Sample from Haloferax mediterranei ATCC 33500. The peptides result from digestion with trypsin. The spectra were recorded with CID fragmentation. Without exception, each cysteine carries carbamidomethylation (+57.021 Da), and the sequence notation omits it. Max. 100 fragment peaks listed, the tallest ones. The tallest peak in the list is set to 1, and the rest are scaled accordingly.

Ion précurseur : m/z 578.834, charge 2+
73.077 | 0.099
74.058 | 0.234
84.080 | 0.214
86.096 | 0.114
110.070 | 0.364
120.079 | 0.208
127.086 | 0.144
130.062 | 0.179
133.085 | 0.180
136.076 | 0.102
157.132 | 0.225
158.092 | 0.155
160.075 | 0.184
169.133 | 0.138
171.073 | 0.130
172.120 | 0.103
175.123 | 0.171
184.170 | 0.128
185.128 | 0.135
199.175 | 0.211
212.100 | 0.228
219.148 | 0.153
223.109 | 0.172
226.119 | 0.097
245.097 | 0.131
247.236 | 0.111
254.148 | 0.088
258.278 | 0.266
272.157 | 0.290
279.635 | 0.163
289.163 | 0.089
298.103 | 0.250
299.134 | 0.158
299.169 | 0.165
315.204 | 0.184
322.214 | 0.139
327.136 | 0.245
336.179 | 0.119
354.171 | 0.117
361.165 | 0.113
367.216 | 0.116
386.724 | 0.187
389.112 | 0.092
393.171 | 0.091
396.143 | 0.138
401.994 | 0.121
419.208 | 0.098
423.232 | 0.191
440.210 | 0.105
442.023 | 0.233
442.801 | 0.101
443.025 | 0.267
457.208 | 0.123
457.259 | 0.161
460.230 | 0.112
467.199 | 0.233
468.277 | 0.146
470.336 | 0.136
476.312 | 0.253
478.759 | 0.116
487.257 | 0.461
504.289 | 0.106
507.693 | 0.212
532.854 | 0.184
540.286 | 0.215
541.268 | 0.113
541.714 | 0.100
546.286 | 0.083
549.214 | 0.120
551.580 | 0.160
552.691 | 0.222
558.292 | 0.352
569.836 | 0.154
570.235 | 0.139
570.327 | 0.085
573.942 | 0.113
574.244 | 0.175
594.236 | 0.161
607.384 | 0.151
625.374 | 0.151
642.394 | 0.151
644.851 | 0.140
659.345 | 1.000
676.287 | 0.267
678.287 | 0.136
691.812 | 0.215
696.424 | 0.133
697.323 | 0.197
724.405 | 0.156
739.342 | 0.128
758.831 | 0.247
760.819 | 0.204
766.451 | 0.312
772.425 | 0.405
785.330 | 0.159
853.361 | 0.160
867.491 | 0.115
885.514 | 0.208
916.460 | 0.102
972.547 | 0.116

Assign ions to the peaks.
{"659.345": "y7", "487.257": "y5", "772.425": "y8", "558.292": "y6", "272.157": "b3", "74.058": "imm(T)", "157.132": "a2", "540.286": "y6-H2O", "885.514": "y9", "386.724": "y8^2", "158.092": "y1-NH3", "569.836": "p-H2O^2", "185.128": "b2", "972.547": "y10", "867.491": "y9-H2O", "86.096": "imm(L/I)", "541.268": "y6-NH3", "254.148": "b3-H2O", "570.327": "p-NH3^2"}

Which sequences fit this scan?
#1 ALSLLTAPSGAR (prob. 0.90)

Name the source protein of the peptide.
Glucoamylase (amy5, I3R5J7), residues 294 to 305.

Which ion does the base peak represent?
That's y7 at m/z 659.345, in other words the last 7 residues (TAPSGAR), charge 1+.